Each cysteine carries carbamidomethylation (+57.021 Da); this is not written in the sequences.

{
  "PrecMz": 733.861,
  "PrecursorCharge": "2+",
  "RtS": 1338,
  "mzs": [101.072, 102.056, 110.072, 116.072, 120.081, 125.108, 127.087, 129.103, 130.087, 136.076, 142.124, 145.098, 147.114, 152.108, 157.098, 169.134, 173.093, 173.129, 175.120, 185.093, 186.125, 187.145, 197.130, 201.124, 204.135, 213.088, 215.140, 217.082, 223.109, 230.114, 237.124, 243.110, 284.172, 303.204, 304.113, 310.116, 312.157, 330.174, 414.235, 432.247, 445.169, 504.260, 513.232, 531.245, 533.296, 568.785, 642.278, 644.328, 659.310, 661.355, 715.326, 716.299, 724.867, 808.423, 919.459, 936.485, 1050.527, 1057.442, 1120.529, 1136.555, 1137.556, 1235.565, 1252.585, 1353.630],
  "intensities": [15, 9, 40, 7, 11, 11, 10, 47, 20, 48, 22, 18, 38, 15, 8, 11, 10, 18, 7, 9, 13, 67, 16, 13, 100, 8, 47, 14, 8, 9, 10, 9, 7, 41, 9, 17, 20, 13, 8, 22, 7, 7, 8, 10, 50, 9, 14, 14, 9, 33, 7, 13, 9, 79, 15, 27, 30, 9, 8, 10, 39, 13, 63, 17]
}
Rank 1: LTDSNQFQTEVGK (prob. 99%)
Chemical formula: C62H99N17O24
Calculated monoisotopic mass: 1465.7049 Da
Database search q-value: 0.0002
Measured neutral mass: 1465.707 Da
Order not shown by the fragments: none
Interpreted peaks:
147.114 → y1
204.135 → y2
303.204 → y3
432.247 → y4
533.296 → y5
661.355 → y6
808.423 → y7
936.485 → y8
1050.527 → y9
1137.556 → y10
1252.585 → y11
1353.630 → y12
215.140 → b2
531.245 → b5
129.103 → y1-18
130.087 → y1-17
186.125 → y2-18
414.235 → y4-18
644.328 → y6-17
919.459 → y8-17
1120.529 → y10-17
1235.565 → y11-17
197.130 → b2-18
312.157 → b3-18
513.232 → b5-18
642.278 → b6-17
187.145 → a2
157.098 → int(VG)
217.082 → int(TD)
230.114 → int(QT)
243.110 → int(NQ)
304.113 → int(TDS)
445.169 → int(DSNQ)
101.072 → imm Q
102.056 → imm E
120.081 → imm F

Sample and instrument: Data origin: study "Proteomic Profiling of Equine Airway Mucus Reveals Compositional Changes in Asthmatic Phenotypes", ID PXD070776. The analysed material came from Equus caballus. Experimental condition: material: airway mucus from bronchoalveolar lavage fluid; extract: Alcian Blue precipitated mucus pellet, FASP tryptic digest. The proteins had been digested by trypsin. Fragmentation was carried out by HCD, with Q Exactive HF as the instrument.